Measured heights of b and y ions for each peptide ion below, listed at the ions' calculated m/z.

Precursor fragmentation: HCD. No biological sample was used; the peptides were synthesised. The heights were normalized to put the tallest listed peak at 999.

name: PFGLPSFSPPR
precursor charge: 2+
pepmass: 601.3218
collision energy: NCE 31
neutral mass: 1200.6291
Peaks
1104.58;71 [y10]
957.52;227 [y9]
900.49;28 [y8]
833.42;3 [b8]
787.41;999 [y7]
746.39;4 [b7]
690.36;41 [y6]
603.32;19 [y5]
552.80;7 [y10^2+]
512.29;11 [b5]
456.26;29 [y4]
450.75;10 [y8^2+]
415.23;211 [b4]
394.21;74 [y7^2+]
369.22;44 [y3]
302.15;517 [b3]
272.17;5 [y2]
245.13;148 [b2]
175.12;22 [y1]
$$$$

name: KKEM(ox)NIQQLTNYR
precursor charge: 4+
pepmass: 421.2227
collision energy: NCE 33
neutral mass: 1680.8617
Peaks
777.39;22 [y12^2+]
760.40;67 [b6]
666.36;129 [y5]
647.32;49 [b5]
553.27;999 [y4]
533.28;31 [b4]
508.76;104 [b8^2+]
452.23;604 [y3]
444.73;216 [b7^2+]
380.70;189 [b6^2+]
338.18;252 [y2]
324.16;17 [b5^2+]
277.14;30 [y4^2+]
267.14;13 [b4^2+]
257.20;26 [b2]
175.12;539 [y1]
129.10;658 [b2^2+]
$$$$

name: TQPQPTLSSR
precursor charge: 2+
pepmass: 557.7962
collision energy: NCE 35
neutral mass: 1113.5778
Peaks
885.48;999 [y8]
788.43;48 [y7]
660.37;872 [y6]
563.31;13 [y5]
443.24;244 [y8^2+]
349.18;30 [y3]
330.69;56 [y6^2+]
230.11;335 [b2]
175.12;46 [y1]
$$$$

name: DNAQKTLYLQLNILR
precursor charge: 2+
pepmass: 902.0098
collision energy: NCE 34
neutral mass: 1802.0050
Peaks
1502.91;117 [y12]
1374.85;341 [y11]
1246.75;999 [y10]
1145.70;527 [y9]
1032.62;648 [y8]
869.56;400 [y7]
756.47;203 [y6]
687.93;98 [y11^2+]
658.32;146 [b6]
628.41;139 [y5]
557.27;41 [b5]
515.33;108 [y4]
429.17;104 [b4]
401.29;38 [y3]
301.11;427 [b3]
288.20;83 [y2]
230.08;512 [b2]
175.12;199 [y1]
$$$$

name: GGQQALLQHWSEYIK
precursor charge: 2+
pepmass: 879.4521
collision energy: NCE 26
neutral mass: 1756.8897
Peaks
1611.79;359 [b14]
1515.80;107 [y12]
1498.71;466 [b13]
1387.74;475 [y11]
1335.64;343 [b12]
1316.70;733 [y10]
1206.60;103 [b11]
1203.62;999 [y9]
1119.57;251 [b10]
1090.53;857 [y8]
962.47;839 [y7]
933.49;320 [b9]
850.94;110 [y14^2+]
825.41;463 [y6]
822.43;144 [y13^2+]
806.40;163 [b14^2+]
796.43;155 [b8]
758.40;222 [y12^2+]
749.86;539 [b13^2+]
694.37;170 [y11^2+]
668.37;361 [b7]
658.85;51 [y10^2+]
639.33;432 [y5]
602.31;39 [y9^2+]
555.29;469 [b6]
552.30;152 [y4]
442.20;473 [b5]
423.26;273 [y3]
371.17;247 [b4]
260.20;336 [y2]
243.11;325 [b3]
147.11;340 [y1]
115.05;58 [b2]
$$$$

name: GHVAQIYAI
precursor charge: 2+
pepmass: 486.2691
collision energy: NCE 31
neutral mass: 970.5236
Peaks
840.44;118 [b8]
769.40;238 [b7]
607.34;261 [y5]
606.34;999 [b6]
493.25;688 [b5]
385.20;14 [b7^2+]
366.20;41 [y3]
365.19;157 [b4]
303.67;38 [b6^2+]
294.16;218 [b3]
247.13;46 [b5^2+]
203.14;333 [y2]
195.09;138 [b2]
132.10;427 [y1]
$$$$